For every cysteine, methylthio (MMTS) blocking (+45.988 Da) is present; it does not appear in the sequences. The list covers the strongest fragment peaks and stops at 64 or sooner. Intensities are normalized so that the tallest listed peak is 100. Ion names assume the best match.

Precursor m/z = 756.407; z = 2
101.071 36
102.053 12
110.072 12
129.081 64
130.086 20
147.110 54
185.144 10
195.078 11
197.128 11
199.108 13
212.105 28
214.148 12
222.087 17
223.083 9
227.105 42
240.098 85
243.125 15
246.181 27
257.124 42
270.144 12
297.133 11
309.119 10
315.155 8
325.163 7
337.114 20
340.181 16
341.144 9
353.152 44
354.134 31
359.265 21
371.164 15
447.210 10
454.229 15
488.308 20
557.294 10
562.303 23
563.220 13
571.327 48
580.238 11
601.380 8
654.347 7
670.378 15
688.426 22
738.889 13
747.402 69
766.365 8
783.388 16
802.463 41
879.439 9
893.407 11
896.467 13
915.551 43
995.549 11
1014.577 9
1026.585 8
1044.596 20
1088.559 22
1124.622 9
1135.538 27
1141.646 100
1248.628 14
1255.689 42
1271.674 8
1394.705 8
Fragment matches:
147.11: y1 +K
246.18: y2 +V
359.27: y3 +L
488.31: y4 +E
688.43: y6 +SL
802.46: y7 +N
915.55: y8 +L
1044.60: y9 +E
1141.65: y10 +P
571.33: y10(2+)
1255.69: y11 +N
257.12: b2 +QQ
371.16: b3 +N
130.09: y1-NH3
1026.59: y9-H2O
1124.62: y10-NH3
240.10: b2-NH3
580.24: b5-NH3
893.41: b8-H2O
1135.54: b10-H2O
1248.63: b11-H2O
101.07: a1
747.40: precursor-H2O(2+)
212.11: NP internal
341.14: NPE internal
454.23: NPEL internal
654.35: PELNSL internal
Match: QQNPELNSLELVK
Match confidence: confident
Modifications: none
Molecular formula: C65H110N18O23
Theoretical neutral mass: 1510.7991 Da
Intensity explained: 59%
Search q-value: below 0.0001

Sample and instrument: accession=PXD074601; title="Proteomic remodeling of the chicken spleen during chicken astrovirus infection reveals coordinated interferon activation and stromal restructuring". The sample under study is from Gallus gallus. Sample details: strain: specific-pathogen-free White Leghorn; material: spleen; time: 4 days post-infection. Digestion: trypsin. The instrument was Q Exactive.